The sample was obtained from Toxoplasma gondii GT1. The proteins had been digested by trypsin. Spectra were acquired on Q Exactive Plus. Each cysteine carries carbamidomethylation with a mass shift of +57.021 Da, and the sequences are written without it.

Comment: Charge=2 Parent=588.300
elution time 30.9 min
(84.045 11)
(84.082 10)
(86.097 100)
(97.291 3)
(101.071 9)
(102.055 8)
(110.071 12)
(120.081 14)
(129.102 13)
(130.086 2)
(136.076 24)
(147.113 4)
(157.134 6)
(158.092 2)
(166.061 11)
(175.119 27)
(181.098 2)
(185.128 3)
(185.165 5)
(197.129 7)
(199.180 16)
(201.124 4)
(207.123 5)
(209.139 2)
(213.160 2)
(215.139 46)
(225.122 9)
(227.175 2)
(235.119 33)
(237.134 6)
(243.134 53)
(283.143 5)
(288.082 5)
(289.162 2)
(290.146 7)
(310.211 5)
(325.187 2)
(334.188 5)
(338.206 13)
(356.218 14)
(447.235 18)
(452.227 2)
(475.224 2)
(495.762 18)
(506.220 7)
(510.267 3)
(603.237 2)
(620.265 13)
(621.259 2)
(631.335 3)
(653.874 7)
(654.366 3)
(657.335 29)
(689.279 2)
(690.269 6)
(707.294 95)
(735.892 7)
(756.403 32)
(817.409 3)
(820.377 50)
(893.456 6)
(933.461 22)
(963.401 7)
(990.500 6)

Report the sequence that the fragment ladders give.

The 2+ precursor ion, m/z 588.300, has neutral mass 1174.585 Da.

In the y series, reading runs from the C-terminus and begins at water plus a proton (19.018):
y1 175.119: +156.101 = R
y2 290.146: +115.027 = D
y4 506.220: +216.074 = a gap that fits D + T, or E + S (order open)
y5 620.265: +114.045 = N
y6 707.294: +87.029 = S
y7 820.377: +113.083 = L/I
y8 933.461: +113.084 = L/I
End of the y ladder to MH+: 242.13 = a gap that fits E + L/I, or K + N (order open)

b series read N-terminus first; origin at a proton (1.007):
b2 243.134: +242.127 = a gap that fits E + L/I, or K + N (order open)
b3 356.218: +113.084 = L/I

So far the sequence reads [242.127 Da]LLSN[216.074 Da]DR, with masses in place of the unread parts. I and L are not distinguished.

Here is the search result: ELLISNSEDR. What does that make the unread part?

Gap 242.127 -> EL (242.127)
Gap 216.074 -> SE (216.075)
Whole peptide: calculated 1174.583 Da, measured 1174.585.

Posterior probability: 0.99
Peak identities:
| m/z | ion |
|---|---|
| 175.119 | y1 |
| 290.146 | y2 |
| 506.220 | y4 |
| 620.265 | y5 |
| 707.294 | y6 |
| 820.377 | y7 |
| 933.461 | y8 |
| 243.134 | b2 |
| 356.218 | b3 |
| 158.092 | y1-NH3 |
| 603.237 | y5-NH3 |
| 689.279 | y6-H2O |
| 690.269 | y6-NH3 |
| 225.122 | b2-H2O |
| 338.206 | b3-H2O |
| 102.055 | a1 |
| 215.139 | a2 |
| 199.180 | int(LL-CO) |
| 201.124 | int(IS) |
| 227.175 | int(LL) |
| 84.045 | immonium E-H2O |
| 86.097 | immonium L/I |